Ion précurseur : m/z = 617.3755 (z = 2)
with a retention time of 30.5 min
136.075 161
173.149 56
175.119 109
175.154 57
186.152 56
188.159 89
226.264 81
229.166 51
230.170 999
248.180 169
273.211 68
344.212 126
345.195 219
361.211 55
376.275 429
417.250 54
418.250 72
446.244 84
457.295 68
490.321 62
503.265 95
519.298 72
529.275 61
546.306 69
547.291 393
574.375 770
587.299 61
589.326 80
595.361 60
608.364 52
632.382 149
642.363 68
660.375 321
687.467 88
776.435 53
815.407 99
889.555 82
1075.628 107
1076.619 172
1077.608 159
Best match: [+229.1629]-N[+0.9840]TTIPTK[+229.1629] [95%]
PTMs: a TMT 6/10/11-plex tag on the N-terminus, deamidation on N1 and a TMT 6/10/11-plex tag on K7; Theoretical neutral mass: 1232.7382 Da; Matched intensity: 62%; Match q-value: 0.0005; Measured neutral mass: 1232.736 Da; Order taken from the database: P5-T6
What each peak is: y1 +K[+229.1629] = 376.275, y3 +PT = 574.375, y6 +TTI = 889.555, b1 +[+229.1629]-N[+0.9840] = 345.195, b2 +T = 446.244, b3 +T = 547.291, b4 +I = 660.375, b3-H2O = 529.275, b4-H2O = 642.363, a2 = 418.250, a3 = 519.298, a4 = 632.382, parent-H2O(2+) = 608.364, cleaved tag = 230.170

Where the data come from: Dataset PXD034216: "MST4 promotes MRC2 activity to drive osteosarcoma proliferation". Taxon: Homo sapiens. Sample details: strain: SaOS-2; material: osteosarcoma cells; tmt mix: MST4 overexpression and empty vector control, three replicates each. Proteins were proteolysed with trypsin. Spectra from Orbitrap Fusion, fragmentation method HCD.